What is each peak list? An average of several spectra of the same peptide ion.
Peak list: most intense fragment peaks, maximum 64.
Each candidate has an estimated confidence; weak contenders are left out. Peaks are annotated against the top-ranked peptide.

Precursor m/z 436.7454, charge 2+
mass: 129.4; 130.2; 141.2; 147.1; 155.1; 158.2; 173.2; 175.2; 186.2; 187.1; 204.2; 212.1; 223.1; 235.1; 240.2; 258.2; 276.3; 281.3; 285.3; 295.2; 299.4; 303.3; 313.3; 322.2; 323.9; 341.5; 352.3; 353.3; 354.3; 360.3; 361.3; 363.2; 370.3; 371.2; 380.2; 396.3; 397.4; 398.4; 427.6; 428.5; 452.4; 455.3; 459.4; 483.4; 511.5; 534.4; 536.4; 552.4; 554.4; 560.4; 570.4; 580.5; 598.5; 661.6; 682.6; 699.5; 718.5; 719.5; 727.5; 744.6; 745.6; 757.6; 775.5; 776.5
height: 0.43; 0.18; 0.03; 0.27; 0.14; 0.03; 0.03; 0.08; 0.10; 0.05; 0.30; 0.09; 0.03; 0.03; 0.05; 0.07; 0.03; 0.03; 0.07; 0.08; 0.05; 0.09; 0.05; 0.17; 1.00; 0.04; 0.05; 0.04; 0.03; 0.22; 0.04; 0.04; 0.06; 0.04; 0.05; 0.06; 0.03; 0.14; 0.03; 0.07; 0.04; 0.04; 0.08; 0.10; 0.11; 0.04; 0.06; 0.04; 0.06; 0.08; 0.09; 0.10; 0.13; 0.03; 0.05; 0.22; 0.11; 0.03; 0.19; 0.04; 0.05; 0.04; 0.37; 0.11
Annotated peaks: 147.1 y1, 155.1 b2, 186.2 y2-H2O, 204.2 y2, 212.1 b3, 295.2 b4-H2O, 303.3 y3, 313.3 b4, 322.2 y7-H2O²⁺, 360.3 y4, 361.3 y4 iso1, 396.3 b5-H2O, 459.4 y5, 552.4 b7-H2O, 560.4 y6, 570.4 b7, 718.5 y8, 719.5 y8 iso1, 775.5 y9, 776.5 y9 iso1
Putative peptide: PGGTTVGVGK (0.99)
Elemental formula: C37H65N11O13; Cleavages seen: 9 of 9; Residues the ladder does not order: none

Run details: The analysed material came from Zea mays. The experiment used HCD for fragmentation. Fragment m/z values are accurate only to about 0.5.